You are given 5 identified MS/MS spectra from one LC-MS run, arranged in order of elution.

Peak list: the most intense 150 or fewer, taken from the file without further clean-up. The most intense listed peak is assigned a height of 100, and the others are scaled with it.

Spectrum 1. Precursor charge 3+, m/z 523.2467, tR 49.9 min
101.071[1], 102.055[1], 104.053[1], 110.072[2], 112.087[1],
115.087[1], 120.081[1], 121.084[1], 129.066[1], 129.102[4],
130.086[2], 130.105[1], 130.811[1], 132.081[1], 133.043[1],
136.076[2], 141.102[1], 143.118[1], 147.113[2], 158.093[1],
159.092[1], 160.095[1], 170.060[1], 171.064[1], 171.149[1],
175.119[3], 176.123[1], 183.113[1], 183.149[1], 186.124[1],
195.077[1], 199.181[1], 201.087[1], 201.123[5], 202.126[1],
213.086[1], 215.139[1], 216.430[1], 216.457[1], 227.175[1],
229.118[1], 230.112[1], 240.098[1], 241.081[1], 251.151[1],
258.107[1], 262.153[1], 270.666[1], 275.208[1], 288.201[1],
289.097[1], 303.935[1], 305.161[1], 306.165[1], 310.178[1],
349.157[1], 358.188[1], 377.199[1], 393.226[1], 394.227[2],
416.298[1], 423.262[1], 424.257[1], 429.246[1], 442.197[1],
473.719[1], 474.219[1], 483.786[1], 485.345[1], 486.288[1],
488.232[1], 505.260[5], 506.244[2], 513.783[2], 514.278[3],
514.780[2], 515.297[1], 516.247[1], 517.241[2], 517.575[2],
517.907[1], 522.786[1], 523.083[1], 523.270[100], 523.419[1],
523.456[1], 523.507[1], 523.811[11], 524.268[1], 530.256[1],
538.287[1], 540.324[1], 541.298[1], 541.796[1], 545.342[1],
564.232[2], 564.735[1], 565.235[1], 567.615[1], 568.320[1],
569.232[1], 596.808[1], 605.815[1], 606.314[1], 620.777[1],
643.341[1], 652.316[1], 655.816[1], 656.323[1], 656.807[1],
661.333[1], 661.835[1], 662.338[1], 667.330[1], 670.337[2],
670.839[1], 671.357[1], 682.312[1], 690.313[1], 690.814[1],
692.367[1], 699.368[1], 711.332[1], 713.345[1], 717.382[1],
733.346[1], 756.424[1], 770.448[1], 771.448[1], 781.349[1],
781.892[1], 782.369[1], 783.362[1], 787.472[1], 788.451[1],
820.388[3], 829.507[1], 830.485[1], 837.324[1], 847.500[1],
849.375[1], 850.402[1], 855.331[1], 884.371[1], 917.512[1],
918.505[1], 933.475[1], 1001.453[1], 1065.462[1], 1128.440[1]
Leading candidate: QEGDRLSDEDLYK
P(correct): 0.99
Order not fixed by the main ion series: Q1-E2, G3-S7
Assignments:
a1 101.071
imm. E 102.055
imm. R-NH3 112.087
y1-H2O 129.102
y1-NH3 130.086
y1-H2O M+1 130.105
imm. Y 136.076
y1 147.113
a2 230.112
b2-H2O 240.098
b2-NH3 241.081
b2 258.107
y2 310.178
y3 423.262
b8-H2O²⁺ 442.197
prec-H2O³⁺ 517.241
prec-H2O³⁺ M+1 517.575
prec-H2O³⁺ M+2 517.907
y4 538.287
b10-H2O²⁺ 564.232
b10-H2O²⁺ M+1 564.735
b10-H2O²⁺ M+2 565.235
b5-NH3 569.232
b11-H2O²⁺ 620.777
y11²⁺ 655.816
y11²⁺ M+1 656.323
y5 667.330
b6-NH3 682.312
y12-H2O²⁺ 711.332
y6 782.369
b8-NH3 884.371
b10-NH3 1128.440

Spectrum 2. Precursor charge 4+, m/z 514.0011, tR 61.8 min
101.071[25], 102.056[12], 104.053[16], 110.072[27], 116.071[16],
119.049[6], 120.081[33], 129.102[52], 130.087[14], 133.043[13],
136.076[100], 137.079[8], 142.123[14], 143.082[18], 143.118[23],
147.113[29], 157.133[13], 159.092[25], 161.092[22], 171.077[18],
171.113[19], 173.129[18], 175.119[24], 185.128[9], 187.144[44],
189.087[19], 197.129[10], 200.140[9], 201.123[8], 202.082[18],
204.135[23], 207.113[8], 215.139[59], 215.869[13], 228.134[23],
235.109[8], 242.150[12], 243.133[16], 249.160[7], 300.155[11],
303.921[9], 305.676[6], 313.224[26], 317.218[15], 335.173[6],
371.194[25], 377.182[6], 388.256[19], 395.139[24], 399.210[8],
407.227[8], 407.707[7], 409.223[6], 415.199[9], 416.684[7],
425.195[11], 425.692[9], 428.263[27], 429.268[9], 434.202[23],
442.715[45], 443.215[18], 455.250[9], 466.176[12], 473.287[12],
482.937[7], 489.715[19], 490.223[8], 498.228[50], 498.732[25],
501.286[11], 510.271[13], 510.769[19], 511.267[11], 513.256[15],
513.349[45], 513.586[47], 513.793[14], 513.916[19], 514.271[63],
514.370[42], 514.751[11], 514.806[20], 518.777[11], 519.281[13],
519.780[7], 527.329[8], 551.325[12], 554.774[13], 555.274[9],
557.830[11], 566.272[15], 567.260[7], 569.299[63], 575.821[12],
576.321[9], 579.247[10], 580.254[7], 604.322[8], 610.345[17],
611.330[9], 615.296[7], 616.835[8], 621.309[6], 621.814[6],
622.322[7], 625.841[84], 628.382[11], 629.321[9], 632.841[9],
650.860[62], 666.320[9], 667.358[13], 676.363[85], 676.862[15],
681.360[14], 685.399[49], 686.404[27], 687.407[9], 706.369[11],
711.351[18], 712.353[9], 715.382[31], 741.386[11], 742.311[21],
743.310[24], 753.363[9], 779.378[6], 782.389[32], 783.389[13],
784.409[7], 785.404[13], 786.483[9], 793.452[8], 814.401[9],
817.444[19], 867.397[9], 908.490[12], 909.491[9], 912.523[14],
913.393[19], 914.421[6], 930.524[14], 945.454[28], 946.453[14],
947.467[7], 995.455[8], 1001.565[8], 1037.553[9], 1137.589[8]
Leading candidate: KDHADVSNQLYAC[Carbamidomethyl]YAIGK
P(correct): 0.99
Order not fixed by the main ion series: K1-V6
Assignments:
imm. Q 101.071
imm. H 110.072
y1-H2O 129.102
y1-NH3 130.087
imm. C(cam) 133.043
imm. Y 136.076
imm. Y M+1 137.079
y1 147.113
y2 204.135
int(AIG) 242.150
y3 317.218
b7²⁺ 377.182
y4 388.256
int(YAC[Carbamidomethyl]) 395.139
b8-H2O²⁺ 425.195
b8²⁺ 434.202
int(AC[Carbamidomethyl]YA) 466.176
b9-NH3²⁺ 489.715
b9²⁺ 498.228
b9²⁺ M+1 498.732
y5 551.325
b10²⁺ 554.774
b10²⁺ M+1 555.274
b6 666.320
y6 711.351
y6 M+1 712.353
y7 782.389
y7 M+1 783.389
b8 867.397
y8 945.454
y8 M+1 946.453
b9 995.455
Likely co-fragmented peptide: LEGELALADKDVAAK (3+, m/z 514.95): b2 243.133, b3 300.155, y8 817.444, y9 930.524, y10 1001.565

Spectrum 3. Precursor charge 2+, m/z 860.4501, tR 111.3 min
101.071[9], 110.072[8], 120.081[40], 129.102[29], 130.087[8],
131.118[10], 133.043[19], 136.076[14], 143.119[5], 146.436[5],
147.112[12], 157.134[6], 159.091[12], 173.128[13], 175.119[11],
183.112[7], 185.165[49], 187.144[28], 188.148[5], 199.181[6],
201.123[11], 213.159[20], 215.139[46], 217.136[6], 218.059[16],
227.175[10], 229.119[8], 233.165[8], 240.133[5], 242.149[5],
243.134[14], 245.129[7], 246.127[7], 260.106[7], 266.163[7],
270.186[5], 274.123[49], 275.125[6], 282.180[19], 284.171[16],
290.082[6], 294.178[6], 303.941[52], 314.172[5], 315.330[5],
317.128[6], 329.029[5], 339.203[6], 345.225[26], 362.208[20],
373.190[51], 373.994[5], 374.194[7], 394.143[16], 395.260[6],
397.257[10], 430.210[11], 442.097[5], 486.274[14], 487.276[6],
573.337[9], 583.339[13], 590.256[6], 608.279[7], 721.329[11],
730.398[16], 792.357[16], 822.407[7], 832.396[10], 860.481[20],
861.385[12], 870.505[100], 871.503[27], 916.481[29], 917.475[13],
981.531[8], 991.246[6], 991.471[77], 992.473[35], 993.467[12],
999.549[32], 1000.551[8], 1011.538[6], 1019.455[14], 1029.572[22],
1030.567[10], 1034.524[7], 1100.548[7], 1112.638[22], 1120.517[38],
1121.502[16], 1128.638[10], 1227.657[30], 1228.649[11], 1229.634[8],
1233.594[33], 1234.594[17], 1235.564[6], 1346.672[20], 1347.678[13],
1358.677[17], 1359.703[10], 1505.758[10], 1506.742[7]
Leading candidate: TLFMDLEPTVIDGIR
P(correct): 0.99
Order not fixed by the main ion series: T1-L2, P8-V10, I11-D12, G13-I14
Assignments:
imm. F 120.081
y1 175.119
a2 187.144
a2 M+1 188.148
b2 215.139
y3 345.225
b3 362.208
int(FMD) 394.143
y5 573.337
b5 608.279
b7-H2O 832.396
y8 870.505
y8 M+1 871.503
y9-H2O 981.531
y9 999.549
y9 M+1 1000.551
y10 1112.638
y11 1227.657
y13 1505.758

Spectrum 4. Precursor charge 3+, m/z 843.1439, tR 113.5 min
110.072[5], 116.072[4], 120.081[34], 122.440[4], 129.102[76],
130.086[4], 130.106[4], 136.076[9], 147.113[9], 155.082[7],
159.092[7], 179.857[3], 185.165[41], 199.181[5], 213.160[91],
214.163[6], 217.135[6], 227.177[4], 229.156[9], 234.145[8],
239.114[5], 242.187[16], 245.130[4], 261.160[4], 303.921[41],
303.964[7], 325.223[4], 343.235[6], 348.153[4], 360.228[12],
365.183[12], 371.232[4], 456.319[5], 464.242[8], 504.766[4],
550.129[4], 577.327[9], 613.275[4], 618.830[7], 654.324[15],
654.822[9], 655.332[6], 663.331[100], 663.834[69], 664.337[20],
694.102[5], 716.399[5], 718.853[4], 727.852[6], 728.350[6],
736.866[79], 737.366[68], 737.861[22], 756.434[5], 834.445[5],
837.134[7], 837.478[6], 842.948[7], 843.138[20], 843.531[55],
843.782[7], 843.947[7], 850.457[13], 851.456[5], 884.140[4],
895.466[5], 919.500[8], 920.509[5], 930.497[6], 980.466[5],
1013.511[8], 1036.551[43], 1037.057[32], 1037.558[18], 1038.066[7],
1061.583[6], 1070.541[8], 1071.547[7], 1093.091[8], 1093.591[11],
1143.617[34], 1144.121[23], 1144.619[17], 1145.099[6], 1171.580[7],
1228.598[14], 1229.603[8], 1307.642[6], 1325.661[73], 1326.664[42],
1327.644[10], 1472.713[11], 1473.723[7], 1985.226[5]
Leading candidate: LKTLPDEVLTKEVEELILTESK
P(correct): 0.90
Order not fixed by the main ion series: L1-K2, P5-D6, E7-V13, E14-L16, T19-E20
Assignments:
y1-H2O 129.102
y1-NH3 130.086
y1-H2O M+1 130.106
y1 147.113
y2 234.145
b2 242.187
b3-H2O 325.223
b3 343.235
b4 456.319
y4 464.242
y5 577.327
prec-H2O³⁺ 837.134
prec³⁺ 843.138
b16²⁺ 919.500
y16²⁺ 930.497
y18²⁺ 1036.551
y18²⁺ M+1 1037.057
y18²⁺ M+2 1037.558
y18²⁺ M+3 1038.066
y9 1061.583
y19²⁺ 1093.091
y19²⁺ M+1 1093.591
y20²⁺ 1143.617
y20²⁺ M+1 1144.121
y20²⁺ M+2 1144.619

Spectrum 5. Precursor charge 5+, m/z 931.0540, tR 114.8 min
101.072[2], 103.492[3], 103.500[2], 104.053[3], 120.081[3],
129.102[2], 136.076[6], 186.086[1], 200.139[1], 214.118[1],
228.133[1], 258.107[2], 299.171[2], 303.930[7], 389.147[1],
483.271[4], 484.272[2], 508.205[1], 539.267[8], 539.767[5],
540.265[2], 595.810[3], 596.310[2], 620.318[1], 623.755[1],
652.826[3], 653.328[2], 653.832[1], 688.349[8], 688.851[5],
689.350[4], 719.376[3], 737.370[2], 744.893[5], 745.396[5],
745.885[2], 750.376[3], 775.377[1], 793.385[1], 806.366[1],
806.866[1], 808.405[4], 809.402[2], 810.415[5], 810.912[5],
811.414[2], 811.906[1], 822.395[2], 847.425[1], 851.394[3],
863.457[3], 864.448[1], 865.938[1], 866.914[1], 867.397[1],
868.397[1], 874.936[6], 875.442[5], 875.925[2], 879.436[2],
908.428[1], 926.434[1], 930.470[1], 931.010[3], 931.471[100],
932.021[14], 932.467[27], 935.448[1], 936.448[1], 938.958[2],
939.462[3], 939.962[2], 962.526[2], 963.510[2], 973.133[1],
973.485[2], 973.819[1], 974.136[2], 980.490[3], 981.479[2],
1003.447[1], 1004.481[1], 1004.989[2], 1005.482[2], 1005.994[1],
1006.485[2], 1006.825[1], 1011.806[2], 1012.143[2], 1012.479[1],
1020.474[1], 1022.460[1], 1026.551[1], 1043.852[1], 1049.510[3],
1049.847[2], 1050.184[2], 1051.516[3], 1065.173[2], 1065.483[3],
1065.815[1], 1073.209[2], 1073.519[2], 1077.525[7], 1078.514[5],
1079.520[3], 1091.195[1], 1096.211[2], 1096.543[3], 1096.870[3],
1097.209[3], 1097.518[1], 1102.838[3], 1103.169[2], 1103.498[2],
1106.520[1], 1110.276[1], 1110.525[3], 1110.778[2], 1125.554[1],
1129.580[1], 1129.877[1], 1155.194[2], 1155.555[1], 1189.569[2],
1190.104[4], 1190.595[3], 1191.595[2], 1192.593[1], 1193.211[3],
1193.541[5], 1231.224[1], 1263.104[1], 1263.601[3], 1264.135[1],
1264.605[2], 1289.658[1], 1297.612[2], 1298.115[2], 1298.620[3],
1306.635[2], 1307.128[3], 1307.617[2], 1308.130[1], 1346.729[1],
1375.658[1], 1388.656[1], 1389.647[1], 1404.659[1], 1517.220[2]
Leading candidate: SKTYGNVLVLDGVIQC[Carbamidomethyl]TERDEFSYQEMIANLPLC[Carbamidomethyl]SHPNPR
P(correct): 0.90
Order not fixed by the main ion series: S1-V7, L10-V13, I14-E21, C34-S35, P37-R40
Assignments:
imm. Q 101.072
imm. M 104.053
imm. F 120.081
imm. Y 136.076
int(AN) 186.086
int(NL-CO) 200.139
int(NV) 214.118
int(NL) 228.133
int(QE) 258.107
b3-H2O 299.171
int(QEM) 389.147
y4 483.271
y4 M+1 484.272
int(SYQE) 508.205
y9²⁺ 539.267
y9²⁺ M+1 539.767
y9²⁺ M+2 540.265
y10²⁺ 595.810
y10²⁺ M+1 596.310
y5 620.318
y11²⁺ 652.826
y11²⁺ M+1 653.328
y11²⁺ M+2 653.832
y12²⁺ 688.349
y12²⁺ M+1 688.851
y12²⁺ M+2 689.350
y13²⁺ 744.893
y13²⁺ M+1 745.396
b7 750.376
b21³⁺ 793.385
y14²⁺ 810.415
y14²⁺ M+1 810.912
y14²⁺ M+2 811.414
b8 863.457
b16-NH3²⁺ 865.938
y7 867.397
y7 M+1 868.397
y15²⁺ 874.936
y15²⁺ M+1 875.442
y16²⁺ 938.958
y16²⁺ M+1 939.462
y16²⁺ M+2 939.962
b9 962.526
y8 980.490
y17²⁺ 1020.474
y9 1077.525
b21²⁺ 1189.569
b22²⁺ 1263.104
y32³⁺ 1263.601
b23-H2O²⁺ 1297.612
b23-H2O²⁺ M+1 1298.115
b23-H2O²⁺ M+2 1298.620
b23²⁺ 1306.635
b23²⁺ M+1 1307.128
b13 1346.729

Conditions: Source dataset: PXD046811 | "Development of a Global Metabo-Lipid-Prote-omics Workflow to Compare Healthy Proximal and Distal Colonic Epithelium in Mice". Sample organism: Mus musculus. The sample: genotype: wild type; health: healthy. For digestion, trypsin was used. Instrument: Q Exactive HF-X; fragmentation: HCD.